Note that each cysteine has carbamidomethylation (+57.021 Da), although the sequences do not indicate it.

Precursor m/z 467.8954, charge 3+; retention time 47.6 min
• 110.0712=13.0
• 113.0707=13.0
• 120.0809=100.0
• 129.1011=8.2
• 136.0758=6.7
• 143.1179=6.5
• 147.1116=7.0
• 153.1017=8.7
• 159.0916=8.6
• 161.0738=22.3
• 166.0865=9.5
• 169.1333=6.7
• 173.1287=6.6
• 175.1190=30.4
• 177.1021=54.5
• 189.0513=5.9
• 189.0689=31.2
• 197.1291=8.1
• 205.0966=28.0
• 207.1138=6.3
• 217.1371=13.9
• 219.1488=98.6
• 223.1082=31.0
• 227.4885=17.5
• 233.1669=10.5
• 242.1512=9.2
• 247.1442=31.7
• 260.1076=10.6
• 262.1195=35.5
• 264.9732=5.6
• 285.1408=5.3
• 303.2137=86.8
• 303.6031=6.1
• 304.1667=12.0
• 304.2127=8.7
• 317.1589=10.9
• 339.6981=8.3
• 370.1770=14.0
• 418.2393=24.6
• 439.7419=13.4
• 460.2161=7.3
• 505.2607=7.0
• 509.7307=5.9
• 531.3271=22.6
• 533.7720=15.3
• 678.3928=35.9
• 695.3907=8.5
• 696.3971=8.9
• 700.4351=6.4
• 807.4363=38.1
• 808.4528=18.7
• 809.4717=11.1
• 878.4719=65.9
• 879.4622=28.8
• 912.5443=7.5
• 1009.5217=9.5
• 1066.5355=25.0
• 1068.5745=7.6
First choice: MGFGMAEFLDKR (confidence 0.99)
Share of listed intensity explained: 57%
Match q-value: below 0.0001
From protein: Squalene synthase (FDFT1, Q32KR6)
Measured neutral mass: 1400.664 Da
Residues the ladder does not order: M1-G2
Matched peaks: 120.08 (imm. F); 161.07 (a2); 175.12 (y1); 177.10 (int(GF-CO)); 189.07 (b2); 205.10 (int(GF)); 260.11 (int(GMA)); 262.12 (int(GFG)); 303.21 (y2); 339.70 (y5^2); 418.24 (y3); 439.74 (y7^2); 505.26 (y8^2); 531.33 (y4); 533.77 (y9^2); 678.39 (y5); 807.44 (y6); 878.47 (y7); 1009.52 (y8); 1066.54 (y9)

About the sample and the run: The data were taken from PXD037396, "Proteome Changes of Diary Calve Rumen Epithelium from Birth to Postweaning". The sample is from Bos taurus. The sample: strain: Holstein; material: rumen epithelium. Digestion enzyme: trypsin. Instrument used: Q Exactive HF. Fragmentation used: HCD.